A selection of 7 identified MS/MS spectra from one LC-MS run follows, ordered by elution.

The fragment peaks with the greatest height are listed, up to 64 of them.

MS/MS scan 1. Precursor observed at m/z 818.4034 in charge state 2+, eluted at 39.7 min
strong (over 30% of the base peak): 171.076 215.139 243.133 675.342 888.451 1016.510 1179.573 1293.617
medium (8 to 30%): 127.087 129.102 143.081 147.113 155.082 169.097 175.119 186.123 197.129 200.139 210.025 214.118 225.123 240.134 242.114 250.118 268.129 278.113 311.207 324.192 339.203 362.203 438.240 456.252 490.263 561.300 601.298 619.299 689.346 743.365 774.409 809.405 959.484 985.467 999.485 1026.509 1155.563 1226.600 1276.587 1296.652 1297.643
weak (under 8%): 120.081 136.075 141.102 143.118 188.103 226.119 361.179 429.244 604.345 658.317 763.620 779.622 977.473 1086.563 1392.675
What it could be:
1. ELVNYGANVNAQSQK at M+1 (90%)
Mods: none; Molecular formula: C69H111N21O25; Source protein: Ankyrin-1 (ANK1, P16157)
Explained peaks: y1 (147.113); y3 (362.203); y4 (490.263); y5 (561.300); y6 (675.342); y7 (774.409); y8 (888.451); y9 (959.484); y10 (1016.510); y11 (1179.573); y12 (1293.617); y13 (1392.675); b2 (243.133); y1-H2O (129.102); y10-NH3 (999.485); y12-NH3 (1276.587); b2-H2O (225.123); b3-H2O (324.192); b4-H2O (438.240); b5-H2O (601.298); b6-H2O (658.317); a2 (215.139); prec-NH3++ (809.405); internal-VN-CO (186.123); internal-VN (214.118); internal-NY-CO (250.118); internal-NY (278.113); immonium Y (136.075)

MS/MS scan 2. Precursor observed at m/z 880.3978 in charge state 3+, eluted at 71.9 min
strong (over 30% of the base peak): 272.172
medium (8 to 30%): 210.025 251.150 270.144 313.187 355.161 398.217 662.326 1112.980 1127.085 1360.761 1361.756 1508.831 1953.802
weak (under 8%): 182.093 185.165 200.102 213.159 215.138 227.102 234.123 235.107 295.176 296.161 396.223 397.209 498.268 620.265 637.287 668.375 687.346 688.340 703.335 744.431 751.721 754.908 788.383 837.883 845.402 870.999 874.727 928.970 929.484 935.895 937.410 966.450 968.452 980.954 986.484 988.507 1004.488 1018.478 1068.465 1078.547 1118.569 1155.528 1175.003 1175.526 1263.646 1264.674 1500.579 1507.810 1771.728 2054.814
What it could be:
1. QALTPEQVSFC[+57.0215]ATHMQQYMDPR at M+1 (90%)
Mods: carbamidomethylation on C11; Molecular formula: C112H172N32O36S3; Source protein: Spectrin alpha chain, erythrocytic 1 (SPTA1, P02549)
Explained peaks: y2 (272.172); y7 (937.410); y8 (1068.465); y14 (1771.728); y15++ (935.895); y18++ (1112.980); b2 (200.102); b3 (313.187); b2-H2O (182.093); b3-H2O (295.176); b3-NH3 (296.161); b4-H2O (396.223); b4-NH3 (397.209); b20-H2O++ (1175.003); internal-PEQ (355.161)

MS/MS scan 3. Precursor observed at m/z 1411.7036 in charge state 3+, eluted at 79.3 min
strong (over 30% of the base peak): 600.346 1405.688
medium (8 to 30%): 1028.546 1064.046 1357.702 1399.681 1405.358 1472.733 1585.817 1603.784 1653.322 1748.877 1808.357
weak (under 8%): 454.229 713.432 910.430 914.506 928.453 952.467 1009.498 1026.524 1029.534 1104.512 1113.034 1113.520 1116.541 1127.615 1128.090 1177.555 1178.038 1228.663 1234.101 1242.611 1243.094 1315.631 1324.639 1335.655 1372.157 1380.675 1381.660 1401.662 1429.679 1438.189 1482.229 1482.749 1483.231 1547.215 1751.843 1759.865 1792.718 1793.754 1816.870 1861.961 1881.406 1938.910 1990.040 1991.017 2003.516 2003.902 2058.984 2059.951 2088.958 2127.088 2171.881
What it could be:
1. QVKDNENVVNEYSSELEKHQLYIDETVNSNIPTNLR at M+1 (90%)
Mods: none; Molecular formula: C181H287N51O66; Source protein: Fibrinogen beta chain (FGB, P02675)
Explained peaks: y5 (600.346); y6 (713.432); y8 (914.506); y9 (1028.546); y10 (1127.615); y11 (1228.663); y12 (1357.702); y13 (1472.733); y14 (1585.817); y15 (1748.877); y16 (1861.961); y17 (1990.040); y18 (2127.088); y18++ (1064.046); y19++ (1128.090); y25++ (1482.229); y27++ (1603.784); y28++ (1653.322); y30++ (1759.865); y32++ (1881.406); y33++ (1938.910); y34+++ (1335.655); b9 (1026.524); b21++ (1242.611); b23++ (1380.675); b24++ (1438.189); b31++ (1816.870); b4-NH3 (454.229); b8-NH3 (910.430); b9-NH3 (1009.498); b18-NH3 (2088.958); b19-H2O++ (1113.034); b19-NH3++ (1113.520); b20-NH3++ (1177.555); b21-NH3++ (1234.101); b22-NH3++ (1315.631); b23-NH3++ (1372.157); b24-NH3++ (1429.679); b31-NH3++ (1808.357); prec-H2O+++ (1405.358); prec-NH3+++ (1405.688)

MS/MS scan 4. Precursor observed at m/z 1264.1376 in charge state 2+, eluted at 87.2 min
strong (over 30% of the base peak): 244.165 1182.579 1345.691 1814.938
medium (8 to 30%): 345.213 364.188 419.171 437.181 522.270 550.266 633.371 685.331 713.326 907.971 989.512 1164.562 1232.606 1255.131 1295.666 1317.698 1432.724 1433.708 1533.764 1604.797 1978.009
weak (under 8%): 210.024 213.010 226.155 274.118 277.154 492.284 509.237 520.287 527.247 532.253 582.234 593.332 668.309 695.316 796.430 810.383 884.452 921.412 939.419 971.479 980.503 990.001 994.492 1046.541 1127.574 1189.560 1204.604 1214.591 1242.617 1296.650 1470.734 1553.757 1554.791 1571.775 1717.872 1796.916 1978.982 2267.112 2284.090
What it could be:
1. WSYLYPLATHIPNSGSFTFTPK (99%)
Mods: none; Molecular formula: C122H171N27O32; Mass error: +0.9 ppm; Source protein: Sushi domain-containing protein 2 (SUSD2, Q9UGT4)
Explained peaks: y2 (244.165); y3 (345.213); y4 (492.284); y5 (593.332); y8 (884.452); y9 (971.479); y11 (1182.579); y12 (1295.666); y13 (1432.724); y14 (1533.764); y15 (1604.797); y16 (1717.872); y17 (1814.938); y17++ (907.971); y18 (1978.009); y18++ (989.512); y20++ (1127.574); b2 (274.118); b3 (437.181); b4 (550.266); b5 (713.326); b6 (810.383); b8 (994.492); b10 (1232.606); b11 (1345.691); b20 (2284.090); y2-H2O (226.155); y11-H2O (1164.562); y17-H2O (1796.916); y18-H2O++ (980.503); b3-H2O (419.171); b4-H2O (532.253); b5-H2O (695.316); b10-H2O (1214.591); b20-NH3 (2267.112); a4 (522.270); a5 (685.331); a10 (1204.604); a11 (1317.698); prec-H2O++ (1255.131); internal-YL (277.154); internal-SYL (364.188); internal-PLATH (520.287); internal-SYLY (527.247); internal-PLATHI (633.371)

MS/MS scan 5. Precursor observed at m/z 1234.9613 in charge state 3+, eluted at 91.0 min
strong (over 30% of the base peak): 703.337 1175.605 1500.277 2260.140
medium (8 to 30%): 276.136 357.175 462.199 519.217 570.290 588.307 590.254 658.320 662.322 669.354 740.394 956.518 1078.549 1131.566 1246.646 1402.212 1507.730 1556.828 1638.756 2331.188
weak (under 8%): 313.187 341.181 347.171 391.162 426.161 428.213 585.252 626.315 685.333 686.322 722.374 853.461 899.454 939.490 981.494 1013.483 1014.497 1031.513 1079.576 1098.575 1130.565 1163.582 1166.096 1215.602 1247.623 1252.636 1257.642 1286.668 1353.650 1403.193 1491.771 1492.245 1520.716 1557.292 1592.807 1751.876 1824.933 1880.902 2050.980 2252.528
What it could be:
1. GADFQALPVGSSAAVAPLGLQLMC[+57.0215]TAPPGAVQGHWAR at M+1 (90%)
Mods: carbamidomethylation on C24; Molecular formula: C164H257N47O47S2; Source protein: Thrombomodulin (THBD, P07204)
Explained peaks: y5 (626.315); y9 (981.494); y10 (1078.549); y11 (1175.605); y11++ (588.307); y12 (1246.646); y14 (1507.730); y15 (1638.756); y16 (1751.876); y21 (2260.140); y22 (2331.188); y22++ (1166.096); y25++ (1286.668); y28++ (1402.212); y30++ (1500.277); y31++ (1556.828); b4 (391.162); b5 (519.217); b6 (590.254); b7 (703.337); b9 (899.454); b12 (1130.565); y30-NH3++ (1491.771); b7-H2O (685.333); b7-NH3 (686.322); internal-FQ (276.136); internal-QAL (313.187); internal-PVGS (341.181); internal-FQA (347.171); internal-PVGSS (428.213); internal-ADFQ (462.199); b12 isotope (1131.566)

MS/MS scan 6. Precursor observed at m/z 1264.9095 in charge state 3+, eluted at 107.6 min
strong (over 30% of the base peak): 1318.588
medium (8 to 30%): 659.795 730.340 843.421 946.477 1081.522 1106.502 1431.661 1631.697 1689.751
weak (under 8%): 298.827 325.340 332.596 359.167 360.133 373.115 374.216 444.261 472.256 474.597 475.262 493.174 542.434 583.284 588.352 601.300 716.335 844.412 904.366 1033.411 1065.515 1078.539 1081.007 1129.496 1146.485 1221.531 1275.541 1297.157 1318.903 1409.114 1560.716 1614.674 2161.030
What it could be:
1. TQC[+57.0215]QAWEELEDQLPNFLEELPDC[+57.0215]PC[+57.0215]TLTQAR at M+1 (90%)
Mods: carbamidomethylation on C3, carbamidomethylation on C23 and carbamidomethylation on C25; Molecular formula: C161H247N43O57S3; Source protein: Sushi domain-containing protein 2 (SUSD2, Q9UGT4)
Explained peaks: y3 (374.216); y4 (475.262); y5 (588.352); y8 (946.477); y9 (1106.502); y10 (1221.531); y11 (1318.588); y11++ (659.795); y12 (1431.661); y12++ (716.335); y13 (1560.716); y14 (1689.751); y18 (2161.030); y18++ (1081.007); b7 (904.366); b8 (1033.411); b9 (1146.485); b10 (1275.541); b13 (1631.697); b3-NH3 (373.115); b13-NH3 (1614.674); internal-C[+57.0215]QA (360.133); internal-LPNF (472.256); internal-PNFLE (601.300); internal-PNFLEE (730.340)

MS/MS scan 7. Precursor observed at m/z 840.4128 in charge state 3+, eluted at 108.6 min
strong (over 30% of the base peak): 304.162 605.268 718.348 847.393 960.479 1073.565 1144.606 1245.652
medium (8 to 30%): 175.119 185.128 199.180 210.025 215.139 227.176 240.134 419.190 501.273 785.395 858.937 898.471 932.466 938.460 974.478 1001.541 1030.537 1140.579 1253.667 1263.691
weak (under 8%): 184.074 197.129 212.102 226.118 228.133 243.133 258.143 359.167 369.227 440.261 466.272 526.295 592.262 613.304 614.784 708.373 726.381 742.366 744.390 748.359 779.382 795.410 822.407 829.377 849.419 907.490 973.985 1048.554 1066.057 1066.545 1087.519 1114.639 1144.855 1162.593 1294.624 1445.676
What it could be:
1. EKMEILDNNWTALLELWDER at M+1 (90%)
Mods: none; Molecular formula: C112H172N28O36S; Source protein: Spectrin alpha chain, erythrocytic 1 (SPTA1, P02549)
Explained peaks: y1 (175.119); y2 (304.162); y3 (419.190); y4 (605.268); y5 (718.348); y6 (847.393); y7 (960.479); y8 (1073.565); y9 (1144.606); y10 (1245.652); b2 (258.143); b6 (744.390); b9 (1087.519); b12 (1445.676); y6-H2O (829.377); b2-H2O (240.134); b5-H2O (613.304); b6-H2O (726.381); internal-AL (185.128); internal-IL-CO (199.180); internal-EI-CO (215.139); internal-IL (227.176); internal-EI (243.133)

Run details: The sample comes from Homo sapiens. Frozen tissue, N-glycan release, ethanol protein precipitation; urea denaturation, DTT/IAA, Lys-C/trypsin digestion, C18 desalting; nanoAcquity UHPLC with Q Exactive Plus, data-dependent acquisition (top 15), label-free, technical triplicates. Sample details: material: lung tissue; clinical group: adjacent non-malignant lung tissue; method: nanoLC-MS/MS, Q Exactive Plus, data-dependent, label-free. Digestion: trypsin. MS2 fragmentation method: HCD.